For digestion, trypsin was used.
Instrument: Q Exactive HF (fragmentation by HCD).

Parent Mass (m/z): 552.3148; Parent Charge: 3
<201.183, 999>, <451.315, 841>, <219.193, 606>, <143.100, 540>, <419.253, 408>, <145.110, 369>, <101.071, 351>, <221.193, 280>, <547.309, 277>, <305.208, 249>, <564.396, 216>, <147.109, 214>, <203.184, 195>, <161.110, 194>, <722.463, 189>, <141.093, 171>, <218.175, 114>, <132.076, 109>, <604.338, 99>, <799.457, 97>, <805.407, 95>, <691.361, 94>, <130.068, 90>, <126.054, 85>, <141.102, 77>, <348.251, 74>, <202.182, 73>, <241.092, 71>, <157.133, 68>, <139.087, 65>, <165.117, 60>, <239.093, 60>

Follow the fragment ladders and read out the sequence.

The precursor ion at m/z 552.3148 carries charge 3+, so its neutral mass is 1653.923 Da.

y series, reading in from the C-terminus, initial value water plus a proton (19.018):
y1 451.315: +432.297 = K(+304.21)
y2 564.396: +113.081 = L/I
y4 722.463: +158.067 = a gap consistent with A + S, or G + T
From the final y ion to the full peptide (MH+): 932.47 = an open gap

b series, read from the N-terminus, starting from a proton (1.007):
b1 419.253: +418.246 = N with the terminal +304.21
b2 547.309: +128.056 = Q
b3 604.338: +57.029 = G
b4 691.361: +87.023 = S
b5 805.407: +114.046 = N

The complement of y 722.463 lies 128.07 from b 805.407: Q

The steps fix (+304.21)-NQGSNQ<gap 158.067>LK(+304.21), where a mass stands for residues that they leave open. Read L as L or I.

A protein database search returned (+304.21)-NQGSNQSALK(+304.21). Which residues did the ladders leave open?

158.067 Da is SA, whose residues add up to 158.069.
The peptide's calculated mass is 1653.926 Da.

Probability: 99%
Interpreted peaks: y1 at 451.315 | y2 at 564.396 | y4 at 722.463 | b1 at 419.253 | b2 at 547.309 | b3 at 604.338 | b4 at 691.361 | b5 at 805.407 | imm(Q) at 101.071 | tag ion at 305.208